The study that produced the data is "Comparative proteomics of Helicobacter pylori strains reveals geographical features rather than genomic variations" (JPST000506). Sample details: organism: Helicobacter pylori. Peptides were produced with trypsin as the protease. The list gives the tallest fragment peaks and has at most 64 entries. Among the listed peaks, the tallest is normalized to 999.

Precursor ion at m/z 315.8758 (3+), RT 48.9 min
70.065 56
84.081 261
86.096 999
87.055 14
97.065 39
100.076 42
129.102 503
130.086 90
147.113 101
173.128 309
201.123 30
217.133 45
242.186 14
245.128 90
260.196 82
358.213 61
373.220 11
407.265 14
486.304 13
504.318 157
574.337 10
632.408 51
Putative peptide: LSLKPFLK
Match confidence: confident
Alternatives: none
PTMs: none; Chemical formula: C47H80N10O10; Theoretical neutral mass: 944.6059 Da; Share of listed intensity explained: 96%; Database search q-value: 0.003; Protein: Phosphoglycerate kinase (pgk, P56154); Stretches of unproven order: L1-S2
Identified fragments: imm. P = 70.065, imm. K-NH3 = 84.081, imm. L/I = 86.096, y_1-H2O = 129.102, y_1-NH3 = 130.086, y_1 = 147.113, a_2 = 173.128, b_2 = 201.123, int. PF-CO = 217.133, y_2-H2O = 242.186, int. PF = 245.128, y_2 = 260.196, int. PFL = 358.213, int. KPF = 373.220, y_3 = 407.265, y_4-H2O = 486.304, y_4 = 504.318, y_5 = 632.408